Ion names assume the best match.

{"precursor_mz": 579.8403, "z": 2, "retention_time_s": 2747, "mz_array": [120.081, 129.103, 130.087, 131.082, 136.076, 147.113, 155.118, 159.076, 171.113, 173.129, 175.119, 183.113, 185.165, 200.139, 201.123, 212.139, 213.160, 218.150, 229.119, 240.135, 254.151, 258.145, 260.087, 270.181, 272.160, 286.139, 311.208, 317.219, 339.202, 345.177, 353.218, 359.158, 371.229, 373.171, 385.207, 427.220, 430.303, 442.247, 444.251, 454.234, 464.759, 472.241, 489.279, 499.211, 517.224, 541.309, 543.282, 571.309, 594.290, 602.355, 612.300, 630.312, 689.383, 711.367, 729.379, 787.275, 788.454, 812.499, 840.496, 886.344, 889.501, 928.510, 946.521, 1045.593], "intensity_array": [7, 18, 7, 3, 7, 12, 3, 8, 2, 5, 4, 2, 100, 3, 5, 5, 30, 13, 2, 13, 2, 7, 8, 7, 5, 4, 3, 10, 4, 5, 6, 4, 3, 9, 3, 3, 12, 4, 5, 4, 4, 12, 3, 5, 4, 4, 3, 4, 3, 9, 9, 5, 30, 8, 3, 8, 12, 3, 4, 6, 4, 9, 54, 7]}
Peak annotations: y1 (147.113); y2 (218.150); y3 (317.219); y4 (430.303); y6 (602.355); y7 (689.383); y8 (788.454); y9 (889.501); y10 (946.521); y11 (1045.593); b2 (213.160); b3 (270.181); b4 (371.229); b8 (729.379); y1-H2O (129.103); y1-NH3 (130.087); y2-H2O (200.139); y2-NH3 (201.123); y10-H2O (928.510); y10-H2O²⁺ (464.759); b4-H2O (353.218); b8-H2O (711.367); a2 (185.165); int. GT-CO (131.082); int. GT (159.076); int. VA (171.113); int. DL (229.119); int. VGT-H2O (240.135); int. VGT (258.145); int. SGD (260.087); int. GDL (286.139); int. GTVS (345.177); int. VSGD (359.158); int. SGDL (373.171); int. GDLV (385.207)
Match: IVGTVSGDLVAK
Estimated confidence: 99%
Not ruled out: none in contention
Chemical formula: C51H91N13O17; Theoretical neutral mass: 1157.6656 Da; Precursor mass error: +0.4 ppm; Explained intensity: 77%; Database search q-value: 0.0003; Neutral mass: 1157.666 Da; Residues the ladder does not order: G7-D8

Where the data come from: The sample: organism: Clostridium kluyveri-dominated enrichment culture; material: cell pellet; medium: mineral medium. The protease used was trypsin. Spectra were acquired by HCD fragmentation; the instrument was Q Exactive.